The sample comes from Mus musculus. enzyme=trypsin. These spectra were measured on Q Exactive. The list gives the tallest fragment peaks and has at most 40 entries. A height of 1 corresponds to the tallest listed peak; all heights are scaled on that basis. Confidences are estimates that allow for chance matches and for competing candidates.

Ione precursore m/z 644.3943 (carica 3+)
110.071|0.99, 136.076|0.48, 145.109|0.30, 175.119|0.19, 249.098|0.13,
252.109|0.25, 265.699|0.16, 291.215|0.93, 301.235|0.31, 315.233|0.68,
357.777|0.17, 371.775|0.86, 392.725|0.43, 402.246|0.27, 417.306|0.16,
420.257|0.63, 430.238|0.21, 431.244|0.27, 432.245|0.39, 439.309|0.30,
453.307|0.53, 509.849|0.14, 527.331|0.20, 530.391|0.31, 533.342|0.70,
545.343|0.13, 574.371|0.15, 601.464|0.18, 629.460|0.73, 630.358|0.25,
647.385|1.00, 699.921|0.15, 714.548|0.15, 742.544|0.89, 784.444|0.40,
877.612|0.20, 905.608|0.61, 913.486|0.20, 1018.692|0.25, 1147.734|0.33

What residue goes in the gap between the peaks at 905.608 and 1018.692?
The gap equals 113.084 and corresponds to leucine or isoleucine (L/I), which has a residue mass of 113.084.

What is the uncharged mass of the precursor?
Subtract 1.00728 from the m/z and multiply the result by 3: 1930.161 Da.

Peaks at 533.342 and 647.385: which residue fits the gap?
Difference 114.043, in line with asparagine (N) (residue mass 114.043).

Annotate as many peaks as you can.
110.071 immonium H, 136.076 immonium Y, 145.109 tag ion, 252.109 int. HN, 265.699 b2²⁺, 291.215 y1, 315.233 b3²⁺, 371.775 b4²⁺, 392.725 y5²⁺, 402.246 y2-H2O, 417.306 b1, 420.257 y2, 453.307 b5²⁺, 509.849 b6²⁺, 530.391 b2, 533.342 y3, 574.371 b7²⁺, 601.464 a3, 629.460 b3, 630.358 y4-NH3, 647.385 y4, 699.921 b9²⁺, 714.548 a4, 742.544 b4, 784.444 y5, 877.612 a5, 905.608 b5, 913.486 y6, 1018.692 b6, 1147.734 b7

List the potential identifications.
{"(itraq4)-K(itraq4)LVLYLEHNLEK(itraq4)": 0.99}

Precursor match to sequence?
Theoretical m/z 644.3945; mass error -0.3 ppm.

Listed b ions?
b1, b2, b3, b4, b5, b6, b7 and b9.

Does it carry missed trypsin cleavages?
Yes; the enzyme missed 1, after K1.

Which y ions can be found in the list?
y1, y2, y3, y4, y5 and y6.